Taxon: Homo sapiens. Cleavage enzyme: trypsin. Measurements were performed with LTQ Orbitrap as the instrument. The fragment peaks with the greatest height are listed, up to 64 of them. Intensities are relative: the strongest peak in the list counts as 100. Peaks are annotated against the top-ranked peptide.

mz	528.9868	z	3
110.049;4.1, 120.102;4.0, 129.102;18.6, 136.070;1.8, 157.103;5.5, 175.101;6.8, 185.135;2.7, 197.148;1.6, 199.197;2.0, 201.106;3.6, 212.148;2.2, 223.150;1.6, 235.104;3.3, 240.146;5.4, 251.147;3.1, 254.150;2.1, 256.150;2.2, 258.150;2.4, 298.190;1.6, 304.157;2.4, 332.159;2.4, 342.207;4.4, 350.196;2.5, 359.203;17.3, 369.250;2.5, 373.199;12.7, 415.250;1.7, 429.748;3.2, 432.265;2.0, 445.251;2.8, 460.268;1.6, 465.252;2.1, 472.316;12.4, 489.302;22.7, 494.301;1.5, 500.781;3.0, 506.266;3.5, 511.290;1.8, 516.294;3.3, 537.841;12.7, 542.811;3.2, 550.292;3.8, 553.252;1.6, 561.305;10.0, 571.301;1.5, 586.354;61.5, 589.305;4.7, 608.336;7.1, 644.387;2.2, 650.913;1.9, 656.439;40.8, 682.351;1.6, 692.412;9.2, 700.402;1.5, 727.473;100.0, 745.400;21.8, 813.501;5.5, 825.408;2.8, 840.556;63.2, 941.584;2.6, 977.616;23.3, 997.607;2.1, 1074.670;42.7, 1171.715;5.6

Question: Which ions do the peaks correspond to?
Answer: 129.102: a2, 251.147: int HL, 256.150: b5++, 258.150: a3, 342.207: y3-NH3, 369.250: int LAAL, 373.199: b7++, 429.748: b8++, 445.251: int PPHL, 465.252: b9++, 472.316: y4, 500.781: b10++, 511.290: b5, 537.841: y10++, 586.354: y11++, 608.336: b6, 656.439: y6, 727.473: y7, 745.400: b7, 840.556: y8, 977.616: y9, 1074.670: y10, 1171.715: y11

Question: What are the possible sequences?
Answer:
1. GVEKPPHLAALILAR [99%]

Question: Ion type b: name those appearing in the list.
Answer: b5, b6, b7, b8, b9 and b10.

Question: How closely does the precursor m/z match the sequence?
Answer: theoretical_mz=528.9910; error=-7.9 ppm.

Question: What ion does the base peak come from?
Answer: Identity of m/z 727.473: y7 - the last 7 residues (AALILAR), charge 1+.